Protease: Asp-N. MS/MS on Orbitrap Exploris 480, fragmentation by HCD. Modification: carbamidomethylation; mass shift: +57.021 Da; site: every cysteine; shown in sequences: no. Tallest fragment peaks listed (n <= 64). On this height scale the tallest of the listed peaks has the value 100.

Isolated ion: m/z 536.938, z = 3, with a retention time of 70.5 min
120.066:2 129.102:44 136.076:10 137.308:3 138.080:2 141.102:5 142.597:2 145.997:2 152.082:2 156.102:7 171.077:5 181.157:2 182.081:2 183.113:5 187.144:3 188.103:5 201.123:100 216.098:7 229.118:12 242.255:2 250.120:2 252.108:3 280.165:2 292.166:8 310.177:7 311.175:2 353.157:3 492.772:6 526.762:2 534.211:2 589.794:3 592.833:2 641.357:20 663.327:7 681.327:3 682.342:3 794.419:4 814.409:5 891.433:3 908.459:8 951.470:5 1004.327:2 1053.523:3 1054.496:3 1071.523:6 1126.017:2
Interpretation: DINTLTHNINYKY [very high, 99%]
Calculated mass: 1607.7944 Da
Intensity explained: 52%
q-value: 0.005
Neutral mass: 1607.792 Da
Order not shown by the fragments: D1-I2, N3-L5, N8-Y11
Fragment matches:
120.066 2 ?
129.102 44 ?
136.076 10 Imm-Y
137.308 3 ?
138.080 2 ?
141.102 5 ?
142.597 2 ?
145.997 2 ?
152.082 2 ?
156.102 7 ?
171.077 5 ?
181.157 2 ?
182.081 2 y1
183.113 5 ?
187.144 3 ?
188.103 5 int(NT-CO)
201.123 100 a2
216.098 7 int(NT)
229.118 12 b2
242.255 2 ?
250.120 2 ?
252.108 3 int(HN)
280.165 2 ?
292.166 8 y2-H2O
310.177 7 y2
311.175 2 ?
353.157 3 int(THN)
492.772 6 ?
526.762 2 y8²⁺
534.211 2 ?
589.794 3 ?
592.833 2 ?
641.357 20 ?
663.327 7 ?
681.327 3 ?
682.342 3 y11-NH3²⁺
794.419 4 ?
814.409 5 y6
891.433 3 b8-H2O
908.459 8 ?
951.470 5 y7
1004.327 2 ?
1053.523 3 ?
1054.496 3 ?
1071.523 6 ?
1126.017 2 ?